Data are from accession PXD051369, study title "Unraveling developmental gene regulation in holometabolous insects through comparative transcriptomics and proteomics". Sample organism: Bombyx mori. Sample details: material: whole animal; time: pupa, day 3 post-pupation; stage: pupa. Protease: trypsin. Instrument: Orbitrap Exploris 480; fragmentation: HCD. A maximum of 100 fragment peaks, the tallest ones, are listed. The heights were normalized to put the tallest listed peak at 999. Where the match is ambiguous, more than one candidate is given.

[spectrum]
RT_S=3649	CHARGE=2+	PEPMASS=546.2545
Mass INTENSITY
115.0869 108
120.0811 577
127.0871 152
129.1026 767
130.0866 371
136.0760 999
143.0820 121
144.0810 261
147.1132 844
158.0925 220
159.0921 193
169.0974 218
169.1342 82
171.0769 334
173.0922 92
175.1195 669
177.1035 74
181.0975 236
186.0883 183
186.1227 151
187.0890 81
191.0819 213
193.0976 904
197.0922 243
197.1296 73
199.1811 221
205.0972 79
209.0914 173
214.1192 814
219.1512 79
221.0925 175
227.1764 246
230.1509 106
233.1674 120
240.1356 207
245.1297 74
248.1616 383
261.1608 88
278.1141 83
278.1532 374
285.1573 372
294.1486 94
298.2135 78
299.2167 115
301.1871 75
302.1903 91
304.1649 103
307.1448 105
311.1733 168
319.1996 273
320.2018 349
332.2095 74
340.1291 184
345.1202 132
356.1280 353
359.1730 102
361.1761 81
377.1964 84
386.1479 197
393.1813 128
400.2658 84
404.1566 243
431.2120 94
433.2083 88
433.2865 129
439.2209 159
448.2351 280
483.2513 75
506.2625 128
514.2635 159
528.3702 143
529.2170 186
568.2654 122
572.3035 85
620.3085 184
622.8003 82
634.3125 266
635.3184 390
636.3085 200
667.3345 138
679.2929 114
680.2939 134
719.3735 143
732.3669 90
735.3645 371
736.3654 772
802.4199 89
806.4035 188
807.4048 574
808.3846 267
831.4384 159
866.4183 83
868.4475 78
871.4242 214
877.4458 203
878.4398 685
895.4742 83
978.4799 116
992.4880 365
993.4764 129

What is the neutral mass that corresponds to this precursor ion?
With 1.00728 as the proton mass, (m/z − 1.00728) × 2 = 1090.494 Da.

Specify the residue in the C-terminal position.
Lysine, symbol K.

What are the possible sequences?
GYGFVEYEK (0.99)

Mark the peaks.
| m/z | ion |
|---|---|
| 147.11 | y1 |
| 439.22 | y3 |
| 568.27 | y4 |
| 667.33 | y5 |
| 871.42 | y7 |
| 221.09 | b2 |
| 278.11 | b3 |
| 129.10 | y1-H2O |
| 130.09 | y1-NH3 |
| 193.10 | a2 |
| 304.16 | int(GFV) |
| 433.21 | int(GFVE) |
| 120.08 | F immonium |
| 136.08 | Y immonium |